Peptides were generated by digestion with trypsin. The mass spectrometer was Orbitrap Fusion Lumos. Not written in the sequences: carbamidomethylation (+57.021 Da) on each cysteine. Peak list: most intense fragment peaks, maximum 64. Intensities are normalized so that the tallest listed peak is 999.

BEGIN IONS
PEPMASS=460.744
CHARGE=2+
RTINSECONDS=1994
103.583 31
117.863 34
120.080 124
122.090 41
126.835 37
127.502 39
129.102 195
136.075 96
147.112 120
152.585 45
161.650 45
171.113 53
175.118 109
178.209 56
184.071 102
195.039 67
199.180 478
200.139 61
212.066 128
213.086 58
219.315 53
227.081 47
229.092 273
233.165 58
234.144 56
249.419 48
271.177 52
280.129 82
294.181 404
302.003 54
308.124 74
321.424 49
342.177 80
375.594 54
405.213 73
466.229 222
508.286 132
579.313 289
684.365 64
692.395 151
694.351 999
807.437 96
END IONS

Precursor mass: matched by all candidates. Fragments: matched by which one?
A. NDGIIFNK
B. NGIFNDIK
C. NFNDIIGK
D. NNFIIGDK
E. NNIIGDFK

The answer is E. Count the b and y ions that match: 1 for A, 1 for B, 1 for C, 3 for D and 7 for E.

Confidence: confident
Interpreted peaks:
294.18  y2
579.31  y5
229.09  b2
466.23  y4
129.10  y1-H2O
692.40  y6
212.07  b2-NH3
120.08  imm F
147.11  y1
342.18  b3